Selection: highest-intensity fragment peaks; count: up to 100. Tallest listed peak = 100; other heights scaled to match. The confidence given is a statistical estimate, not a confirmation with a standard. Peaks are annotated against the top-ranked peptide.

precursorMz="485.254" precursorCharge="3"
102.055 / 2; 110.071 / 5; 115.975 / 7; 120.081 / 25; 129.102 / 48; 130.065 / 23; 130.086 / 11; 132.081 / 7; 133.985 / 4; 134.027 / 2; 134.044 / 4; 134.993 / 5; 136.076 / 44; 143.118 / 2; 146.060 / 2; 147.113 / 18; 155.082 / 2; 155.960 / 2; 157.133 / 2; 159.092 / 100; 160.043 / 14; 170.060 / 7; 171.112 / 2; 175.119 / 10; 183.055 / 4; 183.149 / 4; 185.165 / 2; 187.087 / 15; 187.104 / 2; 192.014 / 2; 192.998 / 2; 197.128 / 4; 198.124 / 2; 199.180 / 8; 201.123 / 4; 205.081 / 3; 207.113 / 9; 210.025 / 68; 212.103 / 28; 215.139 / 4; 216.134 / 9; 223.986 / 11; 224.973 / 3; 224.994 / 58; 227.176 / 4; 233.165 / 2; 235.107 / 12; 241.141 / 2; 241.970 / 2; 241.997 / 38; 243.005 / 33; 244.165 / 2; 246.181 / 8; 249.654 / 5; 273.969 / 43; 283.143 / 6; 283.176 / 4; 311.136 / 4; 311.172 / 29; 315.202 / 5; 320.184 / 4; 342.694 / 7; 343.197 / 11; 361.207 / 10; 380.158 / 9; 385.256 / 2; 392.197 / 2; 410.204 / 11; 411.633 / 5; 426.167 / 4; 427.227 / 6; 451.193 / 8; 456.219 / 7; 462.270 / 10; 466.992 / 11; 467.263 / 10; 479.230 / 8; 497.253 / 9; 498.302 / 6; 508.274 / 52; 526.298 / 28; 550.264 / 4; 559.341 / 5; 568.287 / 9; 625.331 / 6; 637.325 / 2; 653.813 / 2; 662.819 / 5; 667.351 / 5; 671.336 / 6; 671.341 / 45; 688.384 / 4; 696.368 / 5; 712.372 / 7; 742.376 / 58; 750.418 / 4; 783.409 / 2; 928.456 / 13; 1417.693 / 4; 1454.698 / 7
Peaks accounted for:
- 120.081: Imm-F
- 129.102: y1-H2O
- 130.086: y1-NH3
- 136.076: Imm-Y
- 147.113: y1
- 159.092: Imm-W
- 198.124: b2-H2O
- 216.134: b2
- 246.181: y2
- 311.172: int(PNV)
- 343.197: y3-H2O
- 361.207: y3
- 410.204: b4-NH3
- 426.167: int(YFS[+27.9949])
- 427.227: b4
- 456.219: y7-NH3++
- 497.253: int(PNVW)
- 498.302: a5
- 508.274: y4
- 526.298: b5
- 568.287: int(PNVWA)
- 671.341: y5
- 712.372: b6
- 742.376: y6
- 783.409: b7
- 928.456: y7
ID: SKPNVWAYFS[+27.9949]VK (90%)
Mods: formylation on S10 | Formula: C70H100N16O18 | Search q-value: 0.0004 | Precursor neutral mass: 1452.740 Da

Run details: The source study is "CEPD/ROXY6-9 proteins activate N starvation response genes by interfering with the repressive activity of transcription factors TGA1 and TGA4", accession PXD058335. The sample comes from Arabidopsis thaliana. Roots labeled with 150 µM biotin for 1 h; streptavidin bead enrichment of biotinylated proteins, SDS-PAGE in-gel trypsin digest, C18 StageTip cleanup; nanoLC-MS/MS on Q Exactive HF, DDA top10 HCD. Proteins were proteolysed with trypsin. MS instrument: Q Exactive HF. The peak lists were processed by MaxQuant, which moves fragments of known charge to their 1+ m/z.